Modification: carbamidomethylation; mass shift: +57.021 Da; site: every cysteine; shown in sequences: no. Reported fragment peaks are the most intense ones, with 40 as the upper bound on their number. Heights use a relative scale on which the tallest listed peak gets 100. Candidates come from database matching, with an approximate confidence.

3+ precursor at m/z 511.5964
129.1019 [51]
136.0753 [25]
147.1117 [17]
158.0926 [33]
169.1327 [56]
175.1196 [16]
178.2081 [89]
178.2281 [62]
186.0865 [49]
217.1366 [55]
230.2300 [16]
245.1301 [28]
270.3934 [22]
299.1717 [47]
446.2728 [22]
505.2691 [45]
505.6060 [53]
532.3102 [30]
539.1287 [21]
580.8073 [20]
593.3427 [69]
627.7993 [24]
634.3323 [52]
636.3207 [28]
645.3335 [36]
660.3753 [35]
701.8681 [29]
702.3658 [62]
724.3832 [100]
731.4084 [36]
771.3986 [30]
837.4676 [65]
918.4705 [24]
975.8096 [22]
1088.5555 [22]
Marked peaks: y1 +K at 147.1117 | y5 at 532.3102 | y6 +Q at 660.3753 | y7 +A at 731.4084 | y9 +DK[GG] at 1088.5555 | b2 +LM at 245.1301 | y1-H2O at 129.1019 | y11-NH3++ at 636.3207 | a2 at 217.1366
Plausible peptides:
1. LMEADK[GG]AQTGQVK - 99%
Formula: C63H109N19O23S; Calculated monoisotopic mass: 1531.7664 Da; Precursor error: +0.6 ppm; Intensity explained: 22%; Cleavages seen: 6 of 12; Precursor neutral mass: 1531.767 Da

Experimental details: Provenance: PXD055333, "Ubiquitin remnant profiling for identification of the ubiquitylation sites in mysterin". This sample is of Homo sapiens origin. Sample details: strain: HEK293T; material: cells; extract: K-ε-GG ubiquitin remnant peptide enrichment. The proteins were cleaved with trypsin. Tandem mass spectra were obtained on Orbitrap Fusion Lumos by means of HCD fragmentation.